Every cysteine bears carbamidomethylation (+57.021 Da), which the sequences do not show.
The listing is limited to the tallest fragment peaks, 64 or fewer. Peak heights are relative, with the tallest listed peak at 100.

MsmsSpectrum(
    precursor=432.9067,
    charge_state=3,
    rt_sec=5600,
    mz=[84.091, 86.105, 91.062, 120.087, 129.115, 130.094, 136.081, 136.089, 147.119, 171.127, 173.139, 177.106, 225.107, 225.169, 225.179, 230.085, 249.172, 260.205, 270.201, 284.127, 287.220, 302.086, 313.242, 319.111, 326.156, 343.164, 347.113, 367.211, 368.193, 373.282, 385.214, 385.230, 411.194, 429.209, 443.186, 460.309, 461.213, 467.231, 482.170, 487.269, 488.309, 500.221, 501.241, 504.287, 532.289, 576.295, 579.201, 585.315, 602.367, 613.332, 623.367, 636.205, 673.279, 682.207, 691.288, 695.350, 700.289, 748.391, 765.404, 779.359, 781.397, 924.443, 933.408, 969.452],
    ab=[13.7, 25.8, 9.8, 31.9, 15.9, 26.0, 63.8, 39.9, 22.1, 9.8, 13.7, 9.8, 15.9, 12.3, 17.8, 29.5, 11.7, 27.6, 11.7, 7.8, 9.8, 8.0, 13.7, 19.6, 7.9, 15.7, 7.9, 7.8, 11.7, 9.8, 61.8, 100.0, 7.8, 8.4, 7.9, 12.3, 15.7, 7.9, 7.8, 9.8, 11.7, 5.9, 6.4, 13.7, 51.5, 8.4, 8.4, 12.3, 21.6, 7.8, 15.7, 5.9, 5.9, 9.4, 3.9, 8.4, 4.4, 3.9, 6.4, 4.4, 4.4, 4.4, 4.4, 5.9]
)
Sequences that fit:
#1 RIDFYNDLLK | 99%
Modified residues: none | Calculated mass: 1295.6874 Da | Precursor mass error: +8.4 ppm | Matched intensity: 30% | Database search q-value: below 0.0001 | Order taken from the database: R1-I2, L9-K10
Annotated peaks:
- a1, 129.115
- y2, 260.205
- b2, 270.201
- internal-NDL, 343.164
- b3-H2O, 367.211
- b3-NH3, 368.193
- y3, 373.282
- b3, 385.214
- y4, 488.309
- a4, 504.287
- b4, 532.289
- y5-NH3, 585.315
- y5, 602.367
- b5, 695.350
- y6-NH3, 748.391
- y6, 765.404
- b7, 924.443

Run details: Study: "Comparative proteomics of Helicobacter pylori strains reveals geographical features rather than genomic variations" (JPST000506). The sample: organism: Helicobacter pylori. The proteins were cleaved with trypsin.